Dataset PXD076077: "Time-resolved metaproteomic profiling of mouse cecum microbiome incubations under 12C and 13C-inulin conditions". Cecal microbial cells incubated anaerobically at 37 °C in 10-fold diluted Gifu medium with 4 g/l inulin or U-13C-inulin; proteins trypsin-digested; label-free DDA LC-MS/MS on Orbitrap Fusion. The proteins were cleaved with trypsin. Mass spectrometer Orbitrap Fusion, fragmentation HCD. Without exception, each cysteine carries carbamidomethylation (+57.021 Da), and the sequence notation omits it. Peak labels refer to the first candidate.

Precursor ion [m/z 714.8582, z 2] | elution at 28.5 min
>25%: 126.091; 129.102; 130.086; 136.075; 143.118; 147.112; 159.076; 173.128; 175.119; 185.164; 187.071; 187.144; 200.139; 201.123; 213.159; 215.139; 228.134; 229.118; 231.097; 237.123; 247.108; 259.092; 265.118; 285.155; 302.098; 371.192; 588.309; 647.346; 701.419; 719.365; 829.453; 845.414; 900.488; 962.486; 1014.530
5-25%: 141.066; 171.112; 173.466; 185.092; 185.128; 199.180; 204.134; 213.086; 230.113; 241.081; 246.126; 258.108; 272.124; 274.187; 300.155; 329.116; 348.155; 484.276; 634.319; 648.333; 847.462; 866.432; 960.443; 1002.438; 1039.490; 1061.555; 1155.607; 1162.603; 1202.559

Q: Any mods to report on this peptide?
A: No, nothing to report.

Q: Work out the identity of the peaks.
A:
175.119: y1 +R
274.187: y2 +V
588.309: y5 +GQE
829.453: y7 +LQ
900.488: y8 +A
1014.530: y9 +N
187.071: b2 +GE
302.098: b3 +D
159.076: a2

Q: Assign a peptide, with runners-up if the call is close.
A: GEDLNALQGQEVR
Conf.: 99%

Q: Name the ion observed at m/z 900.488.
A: The m/z 900.488 peak is y8, meaning the last 8 residues (ALQGQEVR), charge 1+.

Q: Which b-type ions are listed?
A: b2 and b3.